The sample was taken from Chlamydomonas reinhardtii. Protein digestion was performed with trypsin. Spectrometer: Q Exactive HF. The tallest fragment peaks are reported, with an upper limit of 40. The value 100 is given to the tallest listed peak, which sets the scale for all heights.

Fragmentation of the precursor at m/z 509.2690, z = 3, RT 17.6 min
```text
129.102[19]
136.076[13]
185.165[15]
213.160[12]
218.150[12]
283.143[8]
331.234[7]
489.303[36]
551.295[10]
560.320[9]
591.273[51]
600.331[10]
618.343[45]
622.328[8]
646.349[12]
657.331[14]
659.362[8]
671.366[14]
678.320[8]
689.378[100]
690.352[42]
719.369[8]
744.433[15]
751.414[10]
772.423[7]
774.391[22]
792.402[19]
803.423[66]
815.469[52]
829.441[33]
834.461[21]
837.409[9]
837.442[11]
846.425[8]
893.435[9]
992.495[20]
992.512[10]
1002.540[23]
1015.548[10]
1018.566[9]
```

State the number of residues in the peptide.
The peptide is 14 residues long.

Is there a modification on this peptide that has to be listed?
Yes. To report: oxidation on M7.

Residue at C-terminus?
It is lysine (K).

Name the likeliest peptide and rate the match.
VKELYGM[+15.9949]AESALAK
Confidence: 0.99

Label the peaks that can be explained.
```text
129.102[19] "y1-18"
136.076[13] "Imm-Y"
185.165[15] "unknown"
213.160[12] "unknown"
218.150[12] "y2"
283.143[8] "unknown"
331.234[7] "y3"
489.303[36] "y5"
551.295[10] "unknown"
560.320[9] "unknown"
591.273[51] "unknown"
600.331[10] "y6-18"
618.343[45] "y6"
622.328[8] "unknown"
646.349[12] "unknown"
657.331[14] "unknown"
659.362[8] "unknown"
671.366[14] "y7-18"
678.320[8] "unknown"
689.378[100] "y7"
690.352[42] "b13^2+"
719.369[8] "unknown"
744.433[15] "unknown"
751.414[10] "unknown"
772.423[7] "y8-64"
774.391[22] "unknown"
792.402[19] "unknown"
803.423[66] "unknown"
815.469[52] "unknown"
829.441[33] "y9-64"
834.461[21] "unknown"
837.409[9] "b7"
837.442[11] "unknown"
846.425[8] "unknown"
893.435[9] "y9"
992.495[20] "y10-64"
992.512[10] "unknown"
1002.540[23] "unknown"
1015.548[10] "unknown"
1018.566[9] "unknown"
```

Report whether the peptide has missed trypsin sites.
Yes: after K2 (1 in all).